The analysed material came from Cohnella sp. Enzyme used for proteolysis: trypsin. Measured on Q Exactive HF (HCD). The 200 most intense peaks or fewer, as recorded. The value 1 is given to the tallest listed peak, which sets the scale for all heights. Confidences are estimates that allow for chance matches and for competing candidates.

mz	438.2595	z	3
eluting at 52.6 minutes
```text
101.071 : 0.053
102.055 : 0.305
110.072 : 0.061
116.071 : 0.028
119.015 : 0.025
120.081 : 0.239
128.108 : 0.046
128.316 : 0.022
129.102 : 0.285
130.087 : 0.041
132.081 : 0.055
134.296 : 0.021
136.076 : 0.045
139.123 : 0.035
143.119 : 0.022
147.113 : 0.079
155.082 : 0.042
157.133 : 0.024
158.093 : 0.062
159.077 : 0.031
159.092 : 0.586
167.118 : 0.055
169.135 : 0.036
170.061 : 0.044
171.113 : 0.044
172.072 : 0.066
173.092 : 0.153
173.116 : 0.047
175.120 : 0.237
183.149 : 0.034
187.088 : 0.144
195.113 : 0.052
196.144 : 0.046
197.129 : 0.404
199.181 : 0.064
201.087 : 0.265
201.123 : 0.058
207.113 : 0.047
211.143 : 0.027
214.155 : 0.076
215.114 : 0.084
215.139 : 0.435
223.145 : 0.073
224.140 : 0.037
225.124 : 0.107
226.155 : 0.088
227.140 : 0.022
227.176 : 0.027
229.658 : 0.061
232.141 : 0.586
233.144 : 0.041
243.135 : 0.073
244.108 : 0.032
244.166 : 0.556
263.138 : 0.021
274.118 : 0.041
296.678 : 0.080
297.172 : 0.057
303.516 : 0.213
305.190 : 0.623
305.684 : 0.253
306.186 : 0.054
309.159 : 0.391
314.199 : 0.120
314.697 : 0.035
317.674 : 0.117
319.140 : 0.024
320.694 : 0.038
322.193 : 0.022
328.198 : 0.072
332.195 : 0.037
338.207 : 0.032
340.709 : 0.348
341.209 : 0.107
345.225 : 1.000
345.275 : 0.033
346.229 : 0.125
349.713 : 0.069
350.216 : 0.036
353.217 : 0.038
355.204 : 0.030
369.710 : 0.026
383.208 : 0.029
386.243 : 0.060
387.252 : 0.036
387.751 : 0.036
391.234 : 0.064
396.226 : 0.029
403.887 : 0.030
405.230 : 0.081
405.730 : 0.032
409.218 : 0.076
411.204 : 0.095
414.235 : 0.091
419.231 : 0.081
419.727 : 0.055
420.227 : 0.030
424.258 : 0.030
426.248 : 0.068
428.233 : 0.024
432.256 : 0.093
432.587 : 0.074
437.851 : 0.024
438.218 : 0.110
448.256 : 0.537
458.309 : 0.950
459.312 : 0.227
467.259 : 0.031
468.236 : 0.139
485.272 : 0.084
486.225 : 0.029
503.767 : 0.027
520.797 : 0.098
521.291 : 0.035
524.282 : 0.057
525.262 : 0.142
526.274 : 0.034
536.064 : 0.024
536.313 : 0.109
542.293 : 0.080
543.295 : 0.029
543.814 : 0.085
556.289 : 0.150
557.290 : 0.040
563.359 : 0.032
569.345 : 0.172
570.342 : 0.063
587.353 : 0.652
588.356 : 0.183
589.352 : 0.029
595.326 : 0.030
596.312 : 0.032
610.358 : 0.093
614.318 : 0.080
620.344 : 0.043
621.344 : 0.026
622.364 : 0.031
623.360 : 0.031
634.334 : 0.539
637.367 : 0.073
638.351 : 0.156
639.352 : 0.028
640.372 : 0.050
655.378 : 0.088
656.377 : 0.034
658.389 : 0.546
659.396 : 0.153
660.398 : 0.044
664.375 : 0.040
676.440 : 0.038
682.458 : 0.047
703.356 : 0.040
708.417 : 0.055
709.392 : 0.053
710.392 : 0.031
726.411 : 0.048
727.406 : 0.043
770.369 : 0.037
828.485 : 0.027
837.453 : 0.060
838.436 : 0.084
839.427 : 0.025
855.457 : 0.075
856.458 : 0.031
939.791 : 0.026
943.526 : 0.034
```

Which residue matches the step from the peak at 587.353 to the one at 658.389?
The gap comes to 71.036. The residue that fits is alanine (A), residue mass 71.037.

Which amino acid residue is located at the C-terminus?
Arginine, written R.

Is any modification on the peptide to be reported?
No reportable modification.

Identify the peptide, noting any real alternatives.
#1 QLKDGIAELLGR - 0.99

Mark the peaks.
* 175.120 = y1
* 232.141 = y2
* 345.225 = y3
* 173.116 = y3²⁺
* 458.309 = y4
* 229.658 = y4²⁺
* 587.353 = y5
* 658.389 = y6
* 386.243 = y7²⁺
* 943.526 = y9
* 536.313 = y10²⁺
* 485.272 = b4
* 542.293 = b5
* 655.378 = b6
* 726.411 = b7
* 855.457 = b8
* 428.233 = b8²⁺
* 158.093 = y1-NH3
* 215.114 = y2-NH3
* 569.345 = y5-H2O
* 640.372 = y6-H2O
* 320.694 = y6-H2O²⁺
* 224.140 = b2-H2O
* 225.124 = b2-NH3
* 353.217 = b3-NH3
* 467.259 = b4-H2O
* 524.282 = b5-H2O
* 525.262 = b5-NH3
* 263.138 = b5-NH3²⁺
* 637.367 = b6-H2O
* 638.351 = b6-NH3
* 709.392 = b7-NH3
* 837.453 = b8-H2O
* 838.436 = b8-NH3
* 419.231 = b8-H2O²⁺
* 101.071 = a1
* 214.155 = a2
* 432.256 = prec-H2O³⁺
* 143.119 = internal GI-CO
* 171.113 = internal GI
* 173.092 = internal AE-CO
* 199.181 = internal LL-CO
* 201.087 = internal AE
* 215.139 = internal EL-CO
* 227.176 = internal LL
* 243.135 = internal EL
* 414.235 = internal LKDG
* 102.055 = E immonium
* 233.144 = y2+i
* 346.229 = y3+i
* 432.587 = prec-H2O³⁺+i
* 459.312 = y4+i
* 543.295 = b5+i
* 588.356 = y5+i
* 639.352 = b6-NH3+i
* 656.377 = b6+i
* 659.396 = y6+i
* 660.398 = y6+2i
* 710.392 = b7-NH3+i
* 856.458 = b8+i